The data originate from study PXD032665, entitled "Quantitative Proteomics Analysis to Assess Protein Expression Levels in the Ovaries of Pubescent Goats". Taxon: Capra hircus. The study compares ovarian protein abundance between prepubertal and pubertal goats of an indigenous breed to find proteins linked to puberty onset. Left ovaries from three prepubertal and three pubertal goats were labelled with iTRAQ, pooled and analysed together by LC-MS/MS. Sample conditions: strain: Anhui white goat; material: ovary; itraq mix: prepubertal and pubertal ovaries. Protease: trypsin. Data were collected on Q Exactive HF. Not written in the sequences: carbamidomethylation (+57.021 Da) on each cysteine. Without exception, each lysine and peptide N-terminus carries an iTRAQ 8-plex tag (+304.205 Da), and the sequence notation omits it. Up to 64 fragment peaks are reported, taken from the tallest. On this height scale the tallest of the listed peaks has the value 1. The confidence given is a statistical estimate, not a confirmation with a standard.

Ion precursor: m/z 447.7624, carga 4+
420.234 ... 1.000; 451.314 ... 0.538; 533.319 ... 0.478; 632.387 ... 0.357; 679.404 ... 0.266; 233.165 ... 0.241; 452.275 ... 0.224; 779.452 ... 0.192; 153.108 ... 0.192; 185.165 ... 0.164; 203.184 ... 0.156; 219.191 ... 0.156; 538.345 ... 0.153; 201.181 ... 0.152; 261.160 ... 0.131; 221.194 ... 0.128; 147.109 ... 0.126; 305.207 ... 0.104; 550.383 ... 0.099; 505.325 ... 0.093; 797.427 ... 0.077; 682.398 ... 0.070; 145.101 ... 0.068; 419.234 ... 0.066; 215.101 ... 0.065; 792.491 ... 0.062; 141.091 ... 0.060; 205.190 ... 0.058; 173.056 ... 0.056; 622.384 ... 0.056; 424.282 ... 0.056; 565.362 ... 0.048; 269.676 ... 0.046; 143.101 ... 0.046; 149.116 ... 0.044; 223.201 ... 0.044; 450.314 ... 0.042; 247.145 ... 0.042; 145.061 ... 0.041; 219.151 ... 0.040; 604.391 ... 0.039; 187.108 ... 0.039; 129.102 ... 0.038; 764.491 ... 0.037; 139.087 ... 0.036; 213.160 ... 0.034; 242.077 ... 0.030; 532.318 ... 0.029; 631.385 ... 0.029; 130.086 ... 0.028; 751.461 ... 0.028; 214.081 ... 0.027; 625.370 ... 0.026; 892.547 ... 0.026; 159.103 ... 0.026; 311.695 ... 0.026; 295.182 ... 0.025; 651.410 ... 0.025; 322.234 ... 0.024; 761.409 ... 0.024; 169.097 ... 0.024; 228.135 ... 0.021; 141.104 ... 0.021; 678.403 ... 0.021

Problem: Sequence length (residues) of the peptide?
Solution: The peptide is 11 residues long.

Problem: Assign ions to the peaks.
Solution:
451.31,y1
538.35,y2
269.68,y2²⁺
625.37,y3
682.40,y4
797.43,y5
420.23,b1
533.32,b2
632.39,b3
779.45,b4
261.16,y2-NH3²⁺
505.33,a2
604.39,a3
751.46,a4
145.06,GS internal
173.06,DG internal
185.17,IV-CO internal
187.11,VD-CO internal
213.16,IV internal
215.10,VD internal
305.21,whole tag

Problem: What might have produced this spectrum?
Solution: DIVFLVDGSSK, secure

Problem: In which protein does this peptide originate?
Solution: Collagen alpha-3(VI) chain (A0A8C2RV80), residues 444 to 454 (not unique: other genes encoding it, 8).

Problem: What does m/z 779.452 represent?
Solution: It is b4 at m/z 779.452: the first 4 residues (DIVF), charge 1+.

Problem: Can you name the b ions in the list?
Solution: b1, b2, b3 and b4.